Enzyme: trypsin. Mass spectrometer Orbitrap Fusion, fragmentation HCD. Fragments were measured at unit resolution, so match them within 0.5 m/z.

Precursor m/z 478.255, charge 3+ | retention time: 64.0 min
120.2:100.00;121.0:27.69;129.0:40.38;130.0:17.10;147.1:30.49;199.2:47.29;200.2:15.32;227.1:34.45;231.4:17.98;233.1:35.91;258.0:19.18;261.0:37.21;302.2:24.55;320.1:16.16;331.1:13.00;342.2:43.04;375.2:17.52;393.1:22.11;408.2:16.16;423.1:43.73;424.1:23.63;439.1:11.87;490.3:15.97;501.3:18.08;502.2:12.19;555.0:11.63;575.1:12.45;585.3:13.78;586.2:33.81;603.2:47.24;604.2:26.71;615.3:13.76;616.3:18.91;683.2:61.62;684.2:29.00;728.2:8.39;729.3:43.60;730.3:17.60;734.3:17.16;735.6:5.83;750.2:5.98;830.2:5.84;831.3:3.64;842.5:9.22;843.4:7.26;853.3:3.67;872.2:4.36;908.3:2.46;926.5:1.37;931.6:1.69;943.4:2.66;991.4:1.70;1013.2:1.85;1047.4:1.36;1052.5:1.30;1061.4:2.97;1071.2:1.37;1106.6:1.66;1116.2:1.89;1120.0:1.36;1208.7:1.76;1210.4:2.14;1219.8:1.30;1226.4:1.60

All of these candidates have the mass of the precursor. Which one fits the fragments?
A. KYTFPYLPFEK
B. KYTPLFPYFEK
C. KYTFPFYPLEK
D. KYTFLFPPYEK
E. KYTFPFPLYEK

Choice B, KYTPLFPYFEK. Matched fragment ions of the b and y series: 4 for A, 13 for B, 2 for C, 3 for D and 3 for E.

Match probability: 0.99
Ions assigned: y1 147.1, y3 423.1, y4 586.2, y5 683.2, y5(2+) 342.2, y7 943.4, b3 393.1, b4 490.3, b5 603.2, b5(2+) 302.2, y1-H2O 129.0, y2-H2O 258.0, b3-H2O 375.2, b5-H2O 585.3, imm(F) 120.2, y5 M+1 684.2